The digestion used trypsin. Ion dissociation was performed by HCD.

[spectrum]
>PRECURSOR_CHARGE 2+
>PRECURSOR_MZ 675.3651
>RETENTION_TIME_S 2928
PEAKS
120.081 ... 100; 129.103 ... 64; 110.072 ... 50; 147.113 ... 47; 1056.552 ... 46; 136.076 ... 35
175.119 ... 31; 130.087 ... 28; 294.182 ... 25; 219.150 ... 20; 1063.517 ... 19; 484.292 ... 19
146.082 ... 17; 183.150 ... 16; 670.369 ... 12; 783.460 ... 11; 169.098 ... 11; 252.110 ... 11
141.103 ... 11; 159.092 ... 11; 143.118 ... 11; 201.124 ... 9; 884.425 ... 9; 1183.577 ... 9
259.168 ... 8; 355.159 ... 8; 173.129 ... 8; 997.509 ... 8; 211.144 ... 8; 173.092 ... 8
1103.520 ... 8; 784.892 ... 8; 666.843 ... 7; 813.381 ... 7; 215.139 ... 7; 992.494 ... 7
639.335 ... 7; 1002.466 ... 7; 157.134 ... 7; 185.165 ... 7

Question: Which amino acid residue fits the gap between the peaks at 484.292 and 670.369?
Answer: Delta = 186.077; match: tryptophan (W) (residue mass 186.079).

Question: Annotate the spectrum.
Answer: 147.113 (y1 +K); 294.182 (y2 +F); 484.292 (b4); 670.369 (b5 +W); 783.460 (b6 +L); 1056.552 (b9 +ASD); 129.103 (y1-H2O); 130.087 (y1-NH3); 1063.517 (y9-NH3); 120.081 (imm F); 159.092 (imm W)

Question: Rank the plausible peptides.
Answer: RIVDWLASDFK, confident

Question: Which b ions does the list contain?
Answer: b4, b5, b6 and b9.

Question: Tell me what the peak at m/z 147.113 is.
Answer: Assignment for m/z 147.113: y1, i.e. the last residue (K), charge 1+.

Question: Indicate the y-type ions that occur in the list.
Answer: y1 and y2.

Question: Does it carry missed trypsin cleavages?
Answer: Yes: after R1 (1 in all).